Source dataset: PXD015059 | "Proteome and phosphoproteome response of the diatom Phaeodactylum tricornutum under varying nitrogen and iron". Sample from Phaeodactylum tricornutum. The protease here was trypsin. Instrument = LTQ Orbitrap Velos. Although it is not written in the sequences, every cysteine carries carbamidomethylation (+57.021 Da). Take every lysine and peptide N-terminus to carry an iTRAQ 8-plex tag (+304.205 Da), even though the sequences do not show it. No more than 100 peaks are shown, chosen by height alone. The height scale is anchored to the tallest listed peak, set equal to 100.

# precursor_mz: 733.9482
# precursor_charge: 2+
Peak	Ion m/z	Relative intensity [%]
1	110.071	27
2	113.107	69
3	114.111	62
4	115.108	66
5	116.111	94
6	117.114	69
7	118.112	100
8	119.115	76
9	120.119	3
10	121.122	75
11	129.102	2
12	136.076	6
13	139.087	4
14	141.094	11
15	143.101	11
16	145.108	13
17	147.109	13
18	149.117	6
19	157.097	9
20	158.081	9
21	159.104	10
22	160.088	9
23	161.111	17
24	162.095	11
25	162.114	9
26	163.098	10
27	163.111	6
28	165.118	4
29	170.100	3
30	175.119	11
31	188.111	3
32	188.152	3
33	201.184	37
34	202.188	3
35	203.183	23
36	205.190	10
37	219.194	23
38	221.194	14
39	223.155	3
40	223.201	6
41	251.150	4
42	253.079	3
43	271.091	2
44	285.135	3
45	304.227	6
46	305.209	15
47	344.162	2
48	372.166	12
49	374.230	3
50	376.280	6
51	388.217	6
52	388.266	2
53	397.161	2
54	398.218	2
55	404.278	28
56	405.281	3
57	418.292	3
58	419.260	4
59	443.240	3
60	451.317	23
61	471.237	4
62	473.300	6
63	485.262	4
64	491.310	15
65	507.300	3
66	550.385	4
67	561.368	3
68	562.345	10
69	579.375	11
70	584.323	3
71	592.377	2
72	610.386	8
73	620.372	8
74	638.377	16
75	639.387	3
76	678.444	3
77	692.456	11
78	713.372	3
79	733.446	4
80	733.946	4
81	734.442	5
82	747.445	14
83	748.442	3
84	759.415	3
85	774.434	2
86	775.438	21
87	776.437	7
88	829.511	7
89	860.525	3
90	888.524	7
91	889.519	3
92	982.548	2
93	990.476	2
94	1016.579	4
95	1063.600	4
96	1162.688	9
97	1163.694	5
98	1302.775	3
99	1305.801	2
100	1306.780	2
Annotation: 451.317 = y1 +K, 579.375 = y2 +Q, 692.456 = y3 +I, 829.511 = y4 +H, 1063.600 = y6 +SF, 404.278 = b1 +V, 491.310 = b2 +S, 638.377 = b3 +F, 775.438 = b4 +H, 388.217 = b4++, 888.524 = b5 +I, 1016.579 = b6 +Q, 562.345 = y2-NH3, 473.300 = b2-H2O, 620.372 = b3-H2O, 376.280 = a1, 610.386 = a3, 747.445 = a4, 860.525 = a5, 733.946 = precursor++, 372.166 = int SFH, 398.218 = int FHI, 110.071 = H immonium, 305.209 = intact tag, 113.107 = reporter ion, 114.111 = reporter ion, 115.108 = reporter ion, 116.111 = reporter ion, 117.114 = reporter ion, 118.112 = reporter ion, 119.115 = reporter ion, 120.119 = reporter ion, 121.122 = reporter ion, 405.281 = b1 isotope, 734.442 = precursor++ isotope, 748.442 = a4 isotope, 776.437 = b4 isotope
Sequence: VSFHIQK
P(correct): 0.99
Elemental formula: C54[13C]14H111N17[15N]2O16; Theoretical neutral mass: 1465.8867 Da; Cleavages seen: 6 of 6; Neutral mass: 1465.882 Da; Residues whose order the peaks leave open: none